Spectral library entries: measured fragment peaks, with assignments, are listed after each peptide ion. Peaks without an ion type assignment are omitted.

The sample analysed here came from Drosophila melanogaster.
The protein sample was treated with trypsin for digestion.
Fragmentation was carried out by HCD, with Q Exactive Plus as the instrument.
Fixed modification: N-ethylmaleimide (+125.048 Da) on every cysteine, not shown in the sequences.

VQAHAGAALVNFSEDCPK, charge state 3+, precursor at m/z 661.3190
147.113|20 <y1>; 226.155|5 <y2-H2O>; 228.135|9 <b2>; 244.166|23 <y2>;
256.166|25 <AAL internal>; 353.686|10 <b8(2+)>; 410.228|8 <b9(2+)>; 472.224|17 <y3>;
507.268|11 <b5>; 587.251|10 <y4>; 635.327|22 <b7>; 678.369|6 <a8>;
706.364|73 <b8>; 716.291|19 <y5>; 791.455|9 <a9>; 803.325|77 <y6>;
819.448|100 <b9>; 918.517|19 <b10>; 950.392|39 <y7>; 1032.562|10 <b11>;
1047.410|15 <y8-NH3>; 1064.435|62 <y8>; 1146.482|8 <y9-NH3>; 1163.502|9 <y9>
Confidence in the match: firm

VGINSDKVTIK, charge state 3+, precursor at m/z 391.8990
84.081|12 <imm. K-NH3>; 86.097|59 <imm. L/I>; 87.056|7 <imm. N>; 88.040|1 <imm. D>;
129.102|20 <a2>; 130.086|11 <y1-NH3>; 143.118|58 <GI-CO internal>; 147.113|27 <y1>;
157.097|8 <b2>; 171.113|15 <GI internal>; 174.087|2 <NS-CO internal>; 202.082|3 <NS internal>;
228.134|2 <IN internal>; 260.197|6 <y2>; 285.155|5 <GIN internal>; 294.708|2 <y5(2+)>;
299.098|1 <NSD-H2O internal>; 317.109|2 <NSD internal>; 361.244|7 <y3>; 372.187|1 <GINS internal>;
395.737|3 <y7(2+)>; 442.302|1 <y4-H2O>; 443.754|3 <y8-H2O(2+)>; 444.245|8 <y8-NH3(2+)>;
445.204|1 <NSDK internal>; 452.759|33 <y8(2+)>; 460.313|6 <y4>; 500.788|1 <y9-NH3(2+)>;
509.301|13 <y9(2+)>; 528.806|6 <y10-H2O(2+)>; 529.302|6 <y10-NH3(2+)>; 537.811|100 <y10(2+)>;
588.409|5 <y5>; 703.436|4 <y6>; 714.377|4 <b7>; 790.465|13 <y7>;
886.498|2 <y8-H2O>; 887.481|4 <y8-NH3>; 904.510|27 <y8>
Confidence in the match: firm